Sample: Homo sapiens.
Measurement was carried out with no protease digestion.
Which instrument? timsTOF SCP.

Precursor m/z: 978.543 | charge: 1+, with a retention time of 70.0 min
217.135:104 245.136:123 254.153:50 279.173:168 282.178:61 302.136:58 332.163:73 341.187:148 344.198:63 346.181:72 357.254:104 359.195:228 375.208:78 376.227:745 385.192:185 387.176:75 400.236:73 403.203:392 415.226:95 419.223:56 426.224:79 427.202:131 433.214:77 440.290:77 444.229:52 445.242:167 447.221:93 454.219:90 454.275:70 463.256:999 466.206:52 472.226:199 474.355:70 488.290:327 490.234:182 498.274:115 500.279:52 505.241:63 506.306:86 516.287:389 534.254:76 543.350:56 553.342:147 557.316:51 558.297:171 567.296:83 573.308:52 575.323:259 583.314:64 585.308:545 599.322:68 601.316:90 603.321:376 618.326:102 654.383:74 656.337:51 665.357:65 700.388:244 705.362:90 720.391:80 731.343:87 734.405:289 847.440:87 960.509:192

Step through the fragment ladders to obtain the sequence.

Since the precursor at m/z 978.543 has charge 1+, its neutral mass is 977.536 Da.

Reading the y ions from the C-terminus, with water plus a proton (19.018) as the start:
y2 279.173: +260.155 = a gap, perhaps F + L/I
y3 376.227: +97.054 = P
y4 463.256: +87.029 = S
y 734.405: +271.149 = a stretch that the mass alone does not identify
Intact peptide (MH+) less the final y ion: 244.14 = a gap, perhaps F + P, or L/I + M

Start at 1.007 (a proton) and follow the b series from the N-terminus:
b2 245.136: +244.129 = a gap, perhaps F + P, or L/I + M
b3 346.181: +101.045 = T
b4 403.203: +57.022 = G
b5 516.287: +113.084 = L/I
b6 603.321: +87.034 = S
b8 847.440: +244.119 = a gap, perhaps F + P, or L/I + M
How far from the last b ion to MH+ minus water? 113.09 = L/I

Between the cleavages of b 847.440 and y 279.173, by the precursor mass: 147.06 = F

Reading, N- to C-terminus: <244.129>TGLSPFL (unresolved stretches are given as masses). L = Leu or Ile.

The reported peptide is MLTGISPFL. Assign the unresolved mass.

244.129 Da is ML, whose residues add up to 244.125.
Whole peptide: calculated 977.526 Da, measured 977.536.

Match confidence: confident
Peak identities: 463.26 = y_4, 376.23 = y_3, 585.31 = b_6-H2O, 403.20 = b_4, 516.29 = b_5, 603.32 = b_6, 488.29 = a_5, 734.41 = y_7, 575.32 = a_6, 359.20 = TGIS internal, 960.51 = precursor-H2O, 385.19 = b_4-H2O, 279.17 = y_2, 445.24 = y_4-H2O, 245.14 = b_2, 498.27 = b_5-H2O, 217.14 = a_2, 847.44 = b_8, 375.21 = a_4, 332.16 = SPF internal, 346.18 = b_3